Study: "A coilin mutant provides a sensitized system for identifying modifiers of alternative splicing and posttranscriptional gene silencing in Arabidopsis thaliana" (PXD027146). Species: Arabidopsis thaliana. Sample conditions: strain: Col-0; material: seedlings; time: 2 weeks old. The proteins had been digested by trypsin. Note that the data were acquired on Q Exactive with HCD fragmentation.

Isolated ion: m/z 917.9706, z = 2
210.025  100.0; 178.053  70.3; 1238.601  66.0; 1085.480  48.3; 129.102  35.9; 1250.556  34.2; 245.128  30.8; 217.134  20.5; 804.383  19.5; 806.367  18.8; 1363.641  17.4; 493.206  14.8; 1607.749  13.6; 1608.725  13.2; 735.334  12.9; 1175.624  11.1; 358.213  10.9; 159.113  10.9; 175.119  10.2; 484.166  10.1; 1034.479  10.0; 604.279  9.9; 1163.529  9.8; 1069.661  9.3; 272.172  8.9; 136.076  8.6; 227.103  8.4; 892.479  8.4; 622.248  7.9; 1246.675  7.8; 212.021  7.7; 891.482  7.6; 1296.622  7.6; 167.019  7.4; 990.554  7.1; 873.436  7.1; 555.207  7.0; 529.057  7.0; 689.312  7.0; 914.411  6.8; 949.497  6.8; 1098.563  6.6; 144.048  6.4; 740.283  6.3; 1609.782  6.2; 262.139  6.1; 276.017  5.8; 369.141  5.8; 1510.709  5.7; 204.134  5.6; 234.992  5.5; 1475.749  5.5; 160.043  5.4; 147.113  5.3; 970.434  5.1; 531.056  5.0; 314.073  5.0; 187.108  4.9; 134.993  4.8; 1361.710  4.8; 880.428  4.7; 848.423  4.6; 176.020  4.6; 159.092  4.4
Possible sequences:
1) KVPFISEDIALEC[Carbamidomethyl]EGK - 99%
Modified residues: carbamidomethylation on C13
Formula: C81H131N19O27S
Calculated monoisotopic mass: 1833.9183 Da
Error: +4.6 ppm
Stretches of unproven order: K1-V2, D8-I9, C13-E14
Interpreted peaks: y1+ 147.113, y2+ 204.134, y4+ 493.206, y5+ 622.248, y6+ 735.334, y7+ 806.367, y9+ 1034.479, y10+ 1163.529, y11+ 1250.556, y12+ 1363.641, y13+ 1510.709, y14+ 1607.749, y14++ 804.383, y1-H2O+ 129.102, y2-NH3+ 187.108, PFI internal 358.213, PFISED internal 689.312